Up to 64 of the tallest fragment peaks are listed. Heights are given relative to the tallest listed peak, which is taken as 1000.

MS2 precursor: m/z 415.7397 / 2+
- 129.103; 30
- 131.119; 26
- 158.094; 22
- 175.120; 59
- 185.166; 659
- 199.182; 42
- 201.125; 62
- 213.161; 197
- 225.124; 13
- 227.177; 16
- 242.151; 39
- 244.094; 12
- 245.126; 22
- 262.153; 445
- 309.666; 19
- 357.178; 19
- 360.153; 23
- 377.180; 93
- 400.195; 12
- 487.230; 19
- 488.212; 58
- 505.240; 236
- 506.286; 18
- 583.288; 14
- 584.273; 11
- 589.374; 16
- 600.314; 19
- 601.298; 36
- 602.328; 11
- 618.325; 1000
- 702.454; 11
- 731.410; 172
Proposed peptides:
1. VILQDSR (99%)
Mods: none
Chemical formula: C35H63N11O12
Calculated mass: 829.4658 Da
Explained intensity: 93%
Bond coverage: 6 of 6
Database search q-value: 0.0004
Organism: Trichoplusia ni
Measured neutral mass: 829.465 Da
Order taken from the database: none
Annotated peaks:
- y1, 175.12
- y2, 262.15
- y3, 377.18
- y4, 505.24
- y5, 618.33
- y5++, 309.67
- y6, 731.41
- b2, 213.16
- y1-NH3, 158.09
- y2-NH3, 245.13
- y3-NH3, 360.15
- y4-H2O, 487.23
- y4-NH3, 488.21
- y5-H2O, 600.31
- y5-NH3, 601.30
- a2, 185.17
- int. IL-CO, 199.18
- int. IL, 227.18
- int. LQ, 242.15
- int. QD, 244.09
- int. LQD, 357.18

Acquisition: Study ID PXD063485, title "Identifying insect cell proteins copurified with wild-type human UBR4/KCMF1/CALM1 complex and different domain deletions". The sample is from Trichoplusia ni. Sample details: strain: High Five cells; material: purified recombinant human UBR4/KCMF1/CALM1 complex with copurified insect proteins; extract: HisTrap affinity and size-exclusion purification. The digest was prepared with trypsin. Note that the data were acquired on Orbitrap Exploris 480 with HCD fragmentation.